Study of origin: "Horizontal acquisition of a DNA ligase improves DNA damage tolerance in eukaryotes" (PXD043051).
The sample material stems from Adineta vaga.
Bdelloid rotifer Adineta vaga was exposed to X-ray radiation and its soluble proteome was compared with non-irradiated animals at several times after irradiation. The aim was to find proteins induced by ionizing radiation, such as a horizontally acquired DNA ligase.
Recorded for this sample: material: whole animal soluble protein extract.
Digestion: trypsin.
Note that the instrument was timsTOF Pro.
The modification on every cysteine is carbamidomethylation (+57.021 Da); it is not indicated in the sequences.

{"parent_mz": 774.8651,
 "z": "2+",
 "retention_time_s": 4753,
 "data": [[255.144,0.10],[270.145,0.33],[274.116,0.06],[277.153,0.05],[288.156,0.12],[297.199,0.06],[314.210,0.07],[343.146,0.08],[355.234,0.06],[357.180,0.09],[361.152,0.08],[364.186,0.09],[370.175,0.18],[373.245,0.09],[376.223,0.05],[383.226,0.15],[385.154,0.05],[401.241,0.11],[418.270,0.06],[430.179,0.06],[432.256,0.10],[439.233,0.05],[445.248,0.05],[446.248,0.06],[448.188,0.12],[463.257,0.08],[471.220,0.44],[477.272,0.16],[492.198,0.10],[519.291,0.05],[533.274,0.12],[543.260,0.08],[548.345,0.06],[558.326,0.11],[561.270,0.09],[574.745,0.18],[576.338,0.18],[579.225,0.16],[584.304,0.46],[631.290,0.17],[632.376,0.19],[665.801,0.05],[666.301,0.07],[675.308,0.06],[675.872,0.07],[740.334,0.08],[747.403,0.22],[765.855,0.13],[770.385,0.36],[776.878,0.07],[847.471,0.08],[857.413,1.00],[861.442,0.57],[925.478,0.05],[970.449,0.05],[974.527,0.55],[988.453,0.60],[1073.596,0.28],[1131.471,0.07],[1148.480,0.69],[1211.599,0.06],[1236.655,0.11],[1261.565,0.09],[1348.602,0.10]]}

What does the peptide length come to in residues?
Residue count: 13.

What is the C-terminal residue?
Valine, symbol V.

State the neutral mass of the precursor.
Evaluating 2 × (m/z − 1.00728) gives 1547.716 Da.

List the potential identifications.
LSSLCMSWLTDHV, 0.99

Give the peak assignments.
857.413 (y7), 1148.480 (y9), 988.453 (y8), 584.304 (y5), 471.220 (y4), 770.385 (y6), 270.145 (b3-H2O), 574.745 (y9 2+), 370.175 (y3), 631.290 (y10 2+), 383.226 (b4-H2O), 765.855 (p-H2O 2+), 533.274 (a5), 288.156 (b3), 448.188 (int(SSLC)), 401.241 (b4), 492.198 (int(SLCM)), 1348.602 (y11), 255.144 (y2), 1261.565 (y10), 561.270 (b5), 373.245 (a4), 543.260 (b5-H2O), 361.152 (int(SLC)), 343.146 (int(SLC-H2O)), 666.301 (y11-H2O 2+ iso1), 274.116 (int(SW)), 665.801 (y11-H2O 2+), 970.449 (y8-H2O)

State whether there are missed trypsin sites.
It has none.